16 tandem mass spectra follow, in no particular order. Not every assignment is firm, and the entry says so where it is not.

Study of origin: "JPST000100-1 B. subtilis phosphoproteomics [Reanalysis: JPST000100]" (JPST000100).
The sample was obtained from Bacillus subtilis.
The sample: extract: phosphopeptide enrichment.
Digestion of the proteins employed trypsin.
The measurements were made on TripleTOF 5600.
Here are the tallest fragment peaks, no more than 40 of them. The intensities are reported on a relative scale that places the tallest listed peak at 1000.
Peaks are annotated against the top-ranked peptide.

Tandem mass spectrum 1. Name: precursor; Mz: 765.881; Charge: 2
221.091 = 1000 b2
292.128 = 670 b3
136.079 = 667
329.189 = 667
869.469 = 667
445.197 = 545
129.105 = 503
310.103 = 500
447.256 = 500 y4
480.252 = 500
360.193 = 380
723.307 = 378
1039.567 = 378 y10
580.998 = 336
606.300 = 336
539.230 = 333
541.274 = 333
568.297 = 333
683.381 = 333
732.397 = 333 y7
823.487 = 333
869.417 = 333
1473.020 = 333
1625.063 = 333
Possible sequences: {"GYAAEGIHGDLTQAK": "fairly confident"}
PTMs: none
Chemical formula: C66H103N19O23
Measured neutral mass: 1529.747 Da

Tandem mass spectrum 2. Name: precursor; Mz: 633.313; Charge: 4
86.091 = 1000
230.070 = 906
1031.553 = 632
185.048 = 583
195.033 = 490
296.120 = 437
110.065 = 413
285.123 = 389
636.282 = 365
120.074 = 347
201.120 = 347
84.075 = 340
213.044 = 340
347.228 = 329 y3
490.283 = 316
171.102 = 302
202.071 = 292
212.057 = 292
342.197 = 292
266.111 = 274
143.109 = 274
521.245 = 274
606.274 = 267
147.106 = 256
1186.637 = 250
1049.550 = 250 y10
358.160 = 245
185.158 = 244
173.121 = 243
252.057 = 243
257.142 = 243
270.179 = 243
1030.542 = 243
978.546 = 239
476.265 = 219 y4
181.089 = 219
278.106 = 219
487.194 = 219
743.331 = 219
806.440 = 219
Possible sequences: {"DNVGLVLDSFHFHAMGSNIESLK": "tentative"}
Measured neutral mass: 2529.223 Da

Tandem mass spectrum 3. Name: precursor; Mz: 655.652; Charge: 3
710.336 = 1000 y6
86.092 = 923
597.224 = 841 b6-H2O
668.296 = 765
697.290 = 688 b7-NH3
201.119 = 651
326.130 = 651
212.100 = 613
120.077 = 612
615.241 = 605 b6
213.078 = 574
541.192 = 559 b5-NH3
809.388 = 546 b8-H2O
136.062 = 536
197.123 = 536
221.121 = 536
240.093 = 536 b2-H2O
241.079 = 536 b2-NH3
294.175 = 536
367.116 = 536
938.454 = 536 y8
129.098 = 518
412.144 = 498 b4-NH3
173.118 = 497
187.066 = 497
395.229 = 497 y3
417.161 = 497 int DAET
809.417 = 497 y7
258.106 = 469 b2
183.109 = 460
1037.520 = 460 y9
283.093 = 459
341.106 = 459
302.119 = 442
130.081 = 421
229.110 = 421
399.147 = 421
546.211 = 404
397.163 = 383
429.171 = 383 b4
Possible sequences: {"QEGNEGVLTVEVDAETFK": "fairly confident"}
PTMs: none
Chemical formula: C84H133N21O33
Measured neutral mass: 1963.934 Da

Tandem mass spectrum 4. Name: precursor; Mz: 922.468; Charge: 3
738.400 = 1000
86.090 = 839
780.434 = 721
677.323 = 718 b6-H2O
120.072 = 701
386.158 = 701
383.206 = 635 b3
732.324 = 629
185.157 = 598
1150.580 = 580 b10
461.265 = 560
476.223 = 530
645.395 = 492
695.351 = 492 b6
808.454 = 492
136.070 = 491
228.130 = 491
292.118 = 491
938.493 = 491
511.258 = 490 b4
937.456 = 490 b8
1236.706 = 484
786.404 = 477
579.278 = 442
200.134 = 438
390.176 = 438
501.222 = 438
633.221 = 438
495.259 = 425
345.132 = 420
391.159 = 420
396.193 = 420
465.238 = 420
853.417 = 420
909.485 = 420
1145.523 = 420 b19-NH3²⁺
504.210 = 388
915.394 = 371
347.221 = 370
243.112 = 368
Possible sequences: {"RPEQPSIEVNLFDFDQEVYGAAIK": "tentative"}
Measured neutral mass: 2764.382 Da

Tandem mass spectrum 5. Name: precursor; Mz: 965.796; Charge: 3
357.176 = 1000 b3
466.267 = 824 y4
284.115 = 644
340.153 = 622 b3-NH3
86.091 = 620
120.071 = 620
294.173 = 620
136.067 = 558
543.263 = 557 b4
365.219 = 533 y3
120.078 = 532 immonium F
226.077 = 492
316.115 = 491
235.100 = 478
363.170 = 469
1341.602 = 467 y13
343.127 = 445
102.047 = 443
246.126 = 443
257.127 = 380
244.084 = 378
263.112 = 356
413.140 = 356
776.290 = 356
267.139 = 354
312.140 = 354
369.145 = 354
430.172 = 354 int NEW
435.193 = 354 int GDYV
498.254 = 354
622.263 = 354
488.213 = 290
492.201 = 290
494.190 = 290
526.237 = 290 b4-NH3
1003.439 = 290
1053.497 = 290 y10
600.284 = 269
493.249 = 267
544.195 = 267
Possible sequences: {"LNEWLGGDYVIFFSNSGSEANETAFK": "tentative"}
Measured neutral mass: 2894.366 Da

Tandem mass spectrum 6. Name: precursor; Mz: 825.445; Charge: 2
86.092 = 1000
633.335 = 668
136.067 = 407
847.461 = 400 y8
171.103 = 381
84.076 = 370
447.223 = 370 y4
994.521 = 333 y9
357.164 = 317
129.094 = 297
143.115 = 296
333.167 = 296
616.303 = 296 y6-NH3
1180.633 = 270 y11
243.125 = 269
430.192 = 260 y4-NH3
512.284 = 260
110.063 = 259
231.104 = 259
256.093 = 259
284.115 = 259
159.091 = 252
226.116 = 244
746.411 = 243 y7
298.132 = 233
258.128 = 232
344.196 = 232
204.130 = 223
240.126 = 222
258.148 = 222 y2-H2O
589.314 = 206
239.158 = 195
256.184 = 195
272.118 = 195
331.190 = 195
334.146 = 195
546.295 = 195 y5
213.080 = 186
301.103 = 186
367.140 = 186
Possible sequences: {"IGIADSVFTISVNGEK": "fairly confident"}
PTMs: none
Chemical formula: C73H120N18O25
Measured neutral mass: 1648.875 Da

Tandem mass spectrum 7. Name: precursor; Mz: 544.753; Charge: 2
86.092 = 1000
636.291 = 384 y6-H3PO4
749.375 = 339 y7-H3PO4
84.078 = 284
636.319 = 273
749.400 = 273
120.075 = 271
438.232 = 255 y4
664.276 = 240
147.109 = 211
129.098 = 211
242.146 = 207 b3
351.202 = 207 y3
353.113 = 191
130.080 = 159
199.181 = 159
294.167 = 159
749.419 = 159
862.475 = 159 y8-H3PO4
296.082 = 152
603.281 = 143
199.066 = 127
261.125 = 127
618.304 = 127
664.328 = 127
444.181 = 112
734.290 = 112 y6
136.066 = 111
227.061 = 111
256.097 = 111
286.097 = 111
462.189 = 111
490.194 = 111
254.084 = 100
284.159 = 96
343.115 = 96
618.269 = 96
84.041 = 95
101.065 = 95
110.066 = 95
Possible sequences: {"GALLS[Phospho]ESGFK": "fairly confident"}
PTMs: phosphorylation on S5
Chemical formula: C45H74N11O18P
Measured neutral mass: 1087.491 Da

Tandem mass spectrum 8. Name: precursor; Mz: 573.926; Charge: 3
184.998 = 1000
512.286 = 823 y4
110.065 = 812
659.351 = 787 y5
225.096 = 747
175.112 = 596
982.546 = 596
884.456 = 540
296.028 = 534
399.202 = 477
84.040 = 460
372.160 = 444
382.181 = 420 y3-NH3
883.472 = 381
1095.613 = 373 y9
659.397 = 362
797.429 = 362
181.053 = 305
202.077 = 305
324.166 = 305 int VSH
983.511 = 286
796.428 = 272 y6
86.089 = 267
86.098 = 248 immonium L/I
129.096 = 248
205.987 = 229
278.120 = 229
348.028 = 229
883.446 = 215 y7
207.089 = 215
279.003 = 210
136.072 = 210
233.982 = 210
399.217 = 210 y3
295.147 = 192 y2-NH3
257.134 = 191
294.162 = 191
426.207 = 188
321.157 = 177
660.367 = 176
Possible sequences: {"S[Phospho]QSNQIVSHFLSHR": "leaning", "SQS[Phospho]NQIVSHFLSHR": "doubtful"}
The doubt is over which residue is modified.
Measured neutral mass: 1718.756 Da

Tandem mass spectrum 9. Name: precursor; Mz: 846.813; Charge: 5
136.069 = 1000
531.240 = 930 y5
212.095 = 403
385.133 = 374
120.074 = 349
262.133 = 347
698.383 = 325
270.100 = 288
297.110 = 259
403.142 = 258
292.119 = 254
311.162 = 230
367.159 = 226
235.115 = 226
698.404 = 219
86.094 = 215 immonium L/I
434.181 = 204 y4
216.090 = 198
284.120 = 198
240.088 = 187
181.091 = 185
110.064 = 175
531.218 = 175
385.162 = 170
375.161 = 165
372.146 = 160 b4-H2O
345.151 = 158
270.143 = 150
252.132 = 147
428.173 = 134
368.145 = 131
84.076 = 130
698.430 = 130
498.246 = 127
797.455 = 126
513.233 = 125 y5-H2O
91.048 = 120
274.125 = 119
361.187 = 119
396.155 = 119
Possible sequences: {"STNSMINTGSAASIVYQQGAYYANGEFIQIHPTAIPGDDK": "tentative"}
Measured neutral mass: 4229.029 Da

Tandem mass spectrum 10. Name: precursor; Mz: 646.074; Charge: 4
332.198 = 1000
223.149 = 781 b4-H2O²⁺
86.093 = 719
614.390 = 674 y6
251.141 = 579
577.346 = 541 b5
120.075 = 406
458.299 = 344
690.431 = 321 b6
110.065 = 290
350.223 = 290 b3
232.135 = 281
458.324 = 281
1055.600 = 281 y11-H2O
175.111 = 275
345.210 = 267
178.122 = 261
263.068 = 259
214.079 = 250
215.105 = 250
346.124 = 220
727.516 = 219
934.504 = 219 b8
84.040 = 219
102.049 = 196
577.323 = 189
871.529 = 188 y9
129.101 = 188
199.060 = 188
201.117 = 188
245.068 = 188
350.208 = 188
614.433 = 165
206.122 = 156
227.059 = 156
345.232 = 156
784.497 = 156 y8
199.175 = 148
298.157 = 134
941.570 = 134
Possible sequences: {"HIVLNLEDLS[Phospho]FM[Oxidation]DSSGLGVILGR": "tentative", "HIVLNLEDLSFM[Oxidation]DS[Phospho]SGLGVILGR": "doubtful", "HIVLNLEDLSFM[Oxidation]DSS[Phospho]GLGVILGR": "doubtful"}
The doubt is over which residue is modified.
Measured neutral mass: 2580.267 Da

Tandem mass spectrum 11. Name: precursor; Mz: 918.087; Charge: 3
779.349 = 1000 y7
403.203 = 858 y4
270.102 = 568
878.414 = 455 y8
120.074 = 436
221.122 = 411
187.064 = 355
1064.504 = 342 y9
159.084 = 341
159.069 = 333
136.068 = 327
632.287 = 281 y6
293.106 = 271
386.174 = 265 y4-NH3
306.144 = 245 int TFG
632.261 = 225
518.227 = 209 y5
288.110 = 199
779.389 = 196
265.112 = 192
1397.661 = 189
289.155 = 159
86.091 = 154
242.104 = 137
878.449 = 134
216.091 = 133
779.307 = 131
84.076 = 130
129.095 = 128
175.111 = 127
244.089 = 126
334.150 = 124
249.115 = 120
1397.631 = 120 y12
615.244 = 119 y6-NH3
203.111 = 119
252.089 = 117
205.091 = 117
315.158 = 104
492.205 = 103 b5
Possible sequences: {"DATFGIYENTDKGEFWVFNDNGGR": "fairly confident"}
PTMs: none
Chemical formula: C123H170N32O41
Measured neutral mass: 2751.239 Da

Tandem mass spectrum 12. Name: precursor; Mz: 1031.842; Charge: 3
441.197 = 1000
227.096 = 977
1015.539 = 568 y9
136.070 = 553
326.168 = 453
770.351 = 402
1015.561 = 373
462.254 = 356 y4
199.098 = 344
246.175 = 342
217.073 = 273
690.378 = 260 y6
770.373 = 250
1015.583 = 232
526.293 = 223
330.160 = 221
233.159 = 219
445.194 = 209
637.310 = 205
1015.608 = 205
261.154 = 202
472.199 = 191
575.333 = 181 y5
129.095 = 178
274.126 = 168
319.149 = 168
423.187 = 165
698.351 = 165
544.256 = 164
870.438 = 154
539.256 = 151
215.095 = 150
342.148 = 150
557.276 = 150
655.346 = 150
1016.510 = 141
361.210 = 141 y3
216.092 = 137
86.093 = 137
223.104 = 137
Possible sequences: {"LFGNTSITATSETDNYSYIPEVDLTDVK": "tentative"}
Measured neutral mass: 3092.504 Da

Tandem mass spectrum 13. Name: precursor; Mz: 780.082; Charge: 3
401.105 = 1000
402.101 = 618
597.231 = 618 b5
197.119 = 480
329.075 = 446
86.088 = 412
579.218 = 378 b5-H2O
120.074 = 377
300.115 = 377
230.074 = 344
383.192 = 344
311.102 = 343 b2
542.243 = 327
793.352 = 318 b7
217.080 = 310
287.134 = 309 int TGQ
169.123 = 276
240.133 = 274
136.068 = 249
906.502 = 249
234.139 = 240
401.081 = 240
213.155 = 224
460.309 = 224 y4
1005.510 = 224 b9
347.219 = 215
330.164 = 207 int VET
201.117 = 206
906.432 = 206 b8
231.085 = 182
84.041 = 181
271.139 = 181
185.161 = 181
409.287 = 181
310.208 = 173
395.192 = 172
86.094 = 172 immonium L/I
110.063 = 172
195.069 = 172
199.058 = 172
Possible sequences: {"YM[Oxidation]TGQPVLVGTVAVETSELISK": "fairly confident"}
PTMs: oxidation on M2
Chemical formula: C103H172N24O35S
Measured neutral mass: 2337.224 Da

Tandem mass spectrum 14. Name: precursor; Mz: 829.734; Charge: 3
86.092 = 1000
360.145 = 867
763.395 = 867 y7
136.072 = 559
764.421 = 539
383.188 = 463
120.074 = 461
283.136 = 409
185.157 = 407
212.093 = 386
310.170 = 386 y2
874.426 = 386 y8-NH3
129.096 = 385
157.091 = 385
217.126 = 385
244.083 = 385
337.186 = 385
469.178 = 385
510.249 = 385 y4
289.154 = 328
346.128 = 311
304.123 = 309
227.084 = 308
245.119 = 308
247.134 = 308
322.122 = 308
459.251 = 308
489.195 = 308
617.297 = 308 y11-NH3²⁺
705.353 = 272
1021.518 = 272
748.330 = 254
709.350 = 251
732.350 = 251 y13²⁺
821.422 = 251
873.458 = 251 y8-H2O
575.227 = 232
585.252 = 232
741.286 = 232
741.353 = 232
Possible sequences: {"AC[Carbamidomethyl]AMSGYLLGVNPFDQPGVEAYK": "tentative"}
Measured neutral mass: 2486.180 Da

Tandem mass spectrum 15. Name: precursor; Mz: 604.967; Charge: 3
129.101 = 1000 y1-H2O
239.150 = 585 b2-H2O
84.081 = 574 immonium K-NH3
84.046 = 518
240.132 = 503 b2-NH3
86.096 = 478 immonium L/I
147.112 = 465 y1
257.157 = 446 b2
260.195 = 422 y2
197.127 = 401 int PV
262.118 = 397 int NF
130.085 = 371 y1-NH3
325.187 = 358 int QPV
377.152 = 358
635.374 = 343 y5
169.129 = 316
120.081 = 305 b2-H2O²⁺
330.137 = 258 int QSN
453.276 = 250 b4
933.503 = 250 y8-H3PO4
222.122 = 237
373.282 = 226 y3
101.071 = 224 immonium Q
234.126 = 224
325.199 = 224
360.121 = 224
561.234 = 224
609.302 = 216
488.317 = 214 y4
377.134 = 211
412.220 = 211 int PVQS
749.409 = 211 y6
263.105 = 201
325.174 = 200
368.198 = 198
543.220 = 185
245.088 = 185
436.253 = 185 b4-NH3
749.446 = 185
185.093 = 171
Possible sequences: {"KQPVQSNTT[Phospho]NFDILK": "tentative", "KQPVQSNT[Phospho]TNFDILK": "tentative", "KQPVQS[Phospho]NTTNFDILK": "doubtful"}
The doubt is over which residue is modified.
Measured neutral mass: 1811.879 Da

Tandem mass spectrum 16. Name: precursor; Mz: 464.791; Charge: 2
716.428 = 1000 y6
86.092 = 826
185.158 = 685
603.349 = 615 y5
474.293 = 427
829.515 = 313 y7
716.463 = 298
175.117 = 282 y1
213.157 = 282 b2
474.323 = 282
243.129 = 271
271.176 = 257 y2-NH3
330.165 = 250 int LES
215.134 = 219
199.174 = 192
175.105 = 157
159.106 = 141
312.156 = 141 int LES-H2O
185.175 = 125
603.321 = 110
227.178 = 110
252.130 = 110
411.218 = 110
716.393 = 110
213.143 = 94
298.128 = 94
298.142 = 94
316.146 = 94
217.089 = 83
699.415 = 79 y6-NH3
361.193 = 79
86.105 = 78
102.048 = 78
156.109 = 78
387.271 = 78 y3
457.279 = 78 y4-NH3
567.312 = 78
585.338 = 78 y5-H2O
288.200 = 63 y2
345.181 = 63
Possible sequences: {"VLLESVLR": "confident"}
PTMs: none
Chemical formula: C42H77N11O12
Measured neutral mass: 927.567 Da